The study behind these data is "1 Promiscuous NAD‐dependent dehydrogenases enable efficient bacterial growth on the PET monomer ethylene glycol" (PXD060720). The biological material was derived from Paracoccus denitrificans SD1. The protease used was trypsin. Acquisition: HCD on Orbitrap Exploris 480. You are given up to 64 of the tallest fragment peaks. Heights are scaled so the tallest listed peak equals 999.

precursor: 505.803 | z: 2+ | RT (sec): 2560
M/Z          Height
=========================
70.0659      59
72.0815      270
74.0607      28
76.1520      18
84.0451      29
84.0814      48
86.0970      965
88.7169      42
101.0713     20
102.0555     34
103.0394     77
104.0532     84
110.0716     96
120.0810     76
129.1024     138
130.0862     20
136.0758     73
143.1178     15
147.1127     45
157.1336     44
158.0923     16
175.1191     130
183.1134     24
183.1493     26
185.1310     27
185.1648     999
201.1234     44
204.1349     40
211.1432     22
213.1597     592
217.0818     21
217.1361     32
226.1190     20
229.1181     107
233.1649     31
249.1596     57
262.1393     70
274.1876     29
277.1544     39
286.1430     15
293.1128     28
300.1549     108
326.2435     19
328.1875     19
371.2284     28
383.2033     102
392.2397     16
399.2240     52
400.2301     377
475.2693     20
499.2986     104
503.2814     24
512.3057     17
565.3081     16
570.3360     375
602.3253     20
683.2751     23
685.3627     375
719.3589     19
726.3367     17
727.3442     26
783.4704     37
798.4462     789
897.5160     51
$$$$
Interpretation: LVLDAVPQR (99%)
Molecular formula: C45H79N13O13 | Theoretical neutral mass: 1009.5920 Da | Explained intensity: 79% | Cleavages seen: 7 of 8 | Source protein: Phosphoribosylformylglycinamidine synthase subunit PurL (purL, A1B943) | Taxon: Paracoccus denitrificans | Order not shown by the fragments: P7-Q8
Peak labels: {"185.1648": "a2", "86.0970": "immonium L/I", "798.4462": "y7", "213.1597": "b2", "400.2301": "y3", "685.3627": "y6", "570.3360": "y5", "72.0815": "immonium V", "175.1191": "y1", "300.1549": "internal LDA", "229.1181": "internal LD", "499.2986": "y4", "383.2033": "y3-NH3", "70.0659": "immonium P", "399.2240": "internal VLDA", "897.5160": "y8", "201.1234": "internal LD-CO", "84.0451": "immonium Q-NH3", "101.0713": "immonium Q", "226.1190": "internal PQ", "326.2435": "b3", "328.1875": "internal VLD", "512.3057": "b5", "158.0923": "y1-NH3"}